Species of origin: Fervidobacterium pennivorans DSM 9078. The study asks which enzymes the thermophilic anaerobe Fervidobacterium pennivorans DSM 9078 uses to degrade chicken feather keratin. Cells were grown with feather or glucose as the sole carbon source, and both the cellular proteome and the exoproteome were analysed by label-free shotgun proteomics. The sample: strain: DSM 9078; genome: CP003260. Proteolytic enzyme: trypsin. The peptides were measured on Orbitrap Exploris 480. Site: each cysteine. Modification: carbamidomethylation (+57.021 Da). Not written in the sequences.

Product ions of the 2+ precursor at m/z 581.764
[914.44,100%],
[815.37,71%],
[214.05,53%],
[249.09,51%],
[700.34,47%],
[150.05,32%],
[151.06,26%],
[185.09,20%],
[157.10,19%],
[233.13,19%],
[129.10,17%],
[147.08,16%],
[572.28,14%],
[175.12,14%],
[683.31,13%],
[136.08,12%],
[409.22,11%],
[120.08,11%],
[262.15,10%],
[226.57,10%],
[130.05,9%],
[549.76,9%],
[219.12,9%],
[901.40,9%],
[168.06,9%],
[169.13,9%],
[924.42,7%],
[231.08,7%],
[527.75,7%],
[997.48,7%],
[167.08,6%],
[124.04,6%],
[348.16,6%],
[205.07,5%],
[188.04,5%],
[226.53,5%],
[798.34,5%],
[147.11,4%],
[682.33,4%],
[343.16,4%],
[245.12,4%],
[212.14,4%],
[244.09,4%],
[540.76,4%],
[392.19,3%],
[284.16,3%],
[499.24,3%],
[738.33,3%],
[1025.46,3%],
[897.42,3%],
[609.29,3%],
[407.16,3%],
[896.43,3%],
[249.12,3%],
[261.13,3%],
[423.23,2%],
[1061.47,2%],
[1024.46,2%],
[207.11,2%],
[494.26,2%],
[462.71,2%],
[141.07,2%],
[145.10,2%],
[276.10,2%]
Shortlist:
1. TM(ox)VDQYFSR (confidence 99%)
Modifications: oxidation on M2
Monoisotopic mass: 1161.5125 Da
Explained intensity: 57%
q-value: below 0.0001
Taxon: Fervidobacterium pennivorans
Observed mass: 1161.513 Da
Fragment matches:
m/z 175.12: y(1)
m/z 262.15: y(2)
m/z 409.22: y(3)
m/z 572.28: y(4)
m/z 700.34: y(5)
m/z 815.37: y(6)
m/z 914.44: y(7)
m/z 1061.47: y(8)
m/z 249.09: b(2)
m/z 348.16: b(3)
m/z 245.12: y(2)-NH3
m/z 392.19: y(3)-NH3
m/z 682.33: y(5)-H2O
m/z 683.31: y(5)-NH3
m/z 798.34: y(6)-NH3
m/z 896.43: y(7)-H2O
m/z 997.48: y(8)-CH4SO
m/z 185.09: b(2)-CH4SO
m/z 231.08: b(2)-H2O
m/z 284.16: b(3)-CH4SO
m/z 549.76: parent-CH4SO++
m/z 244.09: int DQ
m/z 343.16: int VDQ
m/z 407.16: int DQY
m/z 120.08: immonium F
m/z 136.08: immonium Y